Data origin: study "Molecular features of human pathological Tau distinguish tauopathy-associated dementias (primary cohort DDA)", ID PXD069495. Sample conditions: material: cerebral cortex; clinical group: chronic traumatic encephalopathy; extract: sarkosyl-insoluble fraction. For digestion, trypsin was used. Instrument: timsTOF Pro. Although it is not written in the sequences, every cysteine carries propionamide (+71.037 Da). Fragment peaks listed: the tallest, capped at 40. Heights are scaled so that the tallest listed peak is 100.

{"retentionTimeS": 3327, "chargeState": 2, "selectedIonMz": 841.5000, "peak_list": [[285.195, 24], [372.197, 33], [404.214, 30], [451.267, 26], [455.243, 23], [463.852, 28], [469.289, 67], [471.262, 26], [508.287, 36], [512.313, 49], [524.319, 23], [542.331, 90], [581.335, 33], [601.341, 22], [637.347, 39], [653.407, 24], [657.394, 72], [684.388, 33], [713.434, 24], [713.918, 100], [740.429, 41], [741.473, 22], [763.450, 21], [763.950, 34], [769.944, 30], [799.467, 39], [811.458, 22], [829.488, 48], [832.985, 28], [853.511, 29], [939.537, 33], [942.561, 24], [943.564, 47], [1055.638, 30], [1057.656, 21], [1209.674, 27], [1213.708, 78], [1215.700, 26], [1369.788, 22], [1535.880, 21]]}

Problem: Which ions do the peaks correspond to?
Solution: y4 = 404.214, y8 = 829.488, y9 +I = 942.561, y10 +I = 1055.638, y12 +TG = 1213.708, y14 +GV = 1369.788, y15++ +G = 713.918, y16++ +V = 763.450, b9 = 740.429, b10 +I = 853.511, b17 = 1535.880, y8-H2O = 811.458, b6-H2O = 451.267, precursor-NH3++ = 832.985, y16++ isotope = 763.950

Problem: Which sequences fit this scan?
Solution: GVVGGVTGIITKPVEGAK
How sure: 0.99

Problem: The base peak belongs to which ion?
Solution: It is y15++ at m/z 713.918: the last 15 residues (GGVTGIITKPVEGAK), charge 2+.

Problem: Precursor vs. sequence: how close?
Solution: Calc. m/z 841.4960, error +4.8 ppm.

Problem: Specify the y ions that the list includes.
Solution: y4, y8, y9, y10, y12, y14, y15 and y16.